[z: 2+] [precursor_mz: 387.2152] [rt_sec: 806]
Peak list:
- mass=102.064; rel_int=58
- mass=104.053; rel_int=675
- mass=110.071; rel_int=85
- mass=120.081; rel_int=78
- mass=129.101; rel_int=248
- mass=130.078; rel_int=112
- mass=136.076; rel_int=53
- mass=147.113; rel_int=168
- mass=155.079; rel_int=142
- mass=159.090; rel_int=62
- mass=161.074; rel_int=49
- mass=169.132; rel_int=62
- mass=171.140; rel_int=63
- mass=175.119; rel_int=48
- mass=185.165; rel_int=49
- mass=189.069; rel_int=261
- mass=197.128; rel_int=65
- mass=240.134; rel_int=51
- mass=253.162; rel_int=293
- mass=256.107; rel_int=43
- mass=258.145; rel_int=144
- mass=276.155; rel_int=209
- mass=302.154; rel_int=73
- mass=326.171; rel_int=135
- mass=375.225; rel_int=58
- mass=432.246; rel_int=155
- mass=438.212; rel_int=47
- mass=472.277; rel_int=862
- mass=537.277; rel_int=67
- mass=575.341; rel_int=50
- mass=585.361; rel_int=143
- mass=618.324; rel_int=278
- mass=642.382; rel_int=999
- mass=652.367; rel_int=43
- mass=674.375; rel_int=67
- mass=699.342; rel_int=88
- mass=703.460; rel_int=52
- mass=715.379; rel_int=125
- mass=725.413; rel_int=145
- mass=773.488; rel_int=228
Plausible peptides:
#1 MGLPVEK | 99%
Theoretical neutral mass: 772.4153 Da | Precursor mass error: +0.7 ppm | Intensity explained: 63% | Bond coverage: 6 of 6 | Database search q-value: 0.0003
Fragment assignments:
imm(M) 104.05
y1-18 129.10
y1 147.11
a2 161.07
int(PV-28) 169.13
b2 189.07
int(PV) 197.13
y2-18 258.15
y2 276.16
b3 302.15
int(PVE) 326.17
y3 375.23
y4 472.28
y5 585.36
y6 642.38

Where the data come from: Proteins were subjected to digestion with trypsin.